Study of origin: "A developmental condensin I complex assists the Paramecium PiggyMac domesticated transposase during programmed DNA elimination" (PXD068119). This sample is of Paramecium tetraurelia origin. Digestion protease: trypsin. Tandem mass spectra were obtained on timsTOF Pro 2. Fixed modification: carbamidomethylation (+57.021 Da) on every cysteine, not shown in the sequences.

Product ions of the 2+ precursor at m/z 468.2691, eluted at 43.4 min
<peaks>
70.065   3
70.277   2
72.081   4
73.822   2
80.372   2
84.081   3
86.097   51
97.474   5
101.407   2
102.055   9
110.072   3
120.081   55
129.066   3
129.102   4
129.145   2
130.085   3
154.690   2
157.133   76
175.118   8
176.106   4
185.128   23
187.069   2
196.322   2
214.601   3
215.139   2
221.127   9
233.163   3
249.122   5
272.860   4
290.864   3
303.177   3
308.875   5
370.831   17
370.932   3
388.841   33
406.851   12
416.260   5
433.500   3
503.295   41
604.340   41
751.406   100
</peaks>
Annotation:
y1 175.12
y2 303.18
y3 416.26
y4 503.30
y5 604.34
y6 751.41
b2 185.13
a2 157.13
int. FT-CO 221.13
int. FT 249.12
imm(L/I) 86.10
imm(F) 120.08
Suggested sequence: ALFTSLQR, 0.99
Chemical formula: C42H70N12O12
Monoisotopic mass: 934.5236 Da
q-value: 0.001
Neutral mass: 934.524 Da
Stretches of unproven order: A1-L2